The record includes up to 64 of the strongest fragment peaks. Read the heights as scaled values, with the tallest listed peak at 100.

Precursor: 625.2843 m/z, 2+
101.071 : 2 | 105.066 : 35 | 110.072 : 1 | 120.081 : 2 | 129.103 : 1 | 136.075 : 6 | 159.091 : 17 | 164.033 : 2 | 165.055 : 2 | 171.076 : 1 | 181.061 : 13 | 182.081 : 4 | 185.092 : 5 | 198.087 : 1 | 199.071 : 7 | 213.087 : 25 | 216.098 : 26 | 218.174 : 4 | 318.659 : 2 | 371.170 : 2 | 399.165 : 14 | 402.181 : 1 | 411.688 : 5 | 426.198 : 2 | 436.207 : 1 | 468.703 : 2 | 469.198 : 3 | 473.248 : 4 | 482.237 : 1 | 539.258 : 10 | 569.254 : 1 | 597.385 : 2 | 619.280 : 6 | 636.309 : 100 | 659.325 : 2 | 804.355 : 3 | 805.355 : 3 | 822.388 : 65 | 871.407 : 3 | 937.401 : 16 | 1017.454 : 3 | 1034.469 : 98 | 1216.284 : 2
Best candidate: SQPDWPGGSRY (prob. 99%)
PTMs: none
Formula: C55H76N16O18
Theoretical neutral mass: 1248.5523 Da
Bond coverage: 6 of 10
Species: Homo sapiens
Observed mass: 1248.554 Da
Ion assignments: 101.07 imm(Q); 136.08 imm(Y); 159.09 imm(W); 182.08 y(1); 185.09 PD-CO internal; 198.09 b(2)-H2O; 199.07 b(2)-NH3; 213.09 PD internal; 216.10 b(2); 318.66 y(6)^2; 399.17 PDW internal; 482.24 y(4); 539.26 y(5); 619.28 y(6)-NH3; 636.31 y(6); 805.36 y(7)-NH3; 822.39 y(7); 1034.47 y(9)

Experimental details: Material from Homo sapiens was analysed. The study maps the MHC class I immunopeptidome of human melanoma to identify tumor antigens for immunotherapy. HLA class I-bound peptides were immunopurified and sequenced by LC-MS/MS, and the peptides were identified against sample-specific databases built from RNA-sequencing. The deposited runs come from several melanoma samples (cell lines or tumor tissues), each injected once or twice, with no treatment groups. Sample conditions: extract: MHC class I immunoprecipitated peptides. There was no protease digestion in this experiment. MS instrument: orbitrap.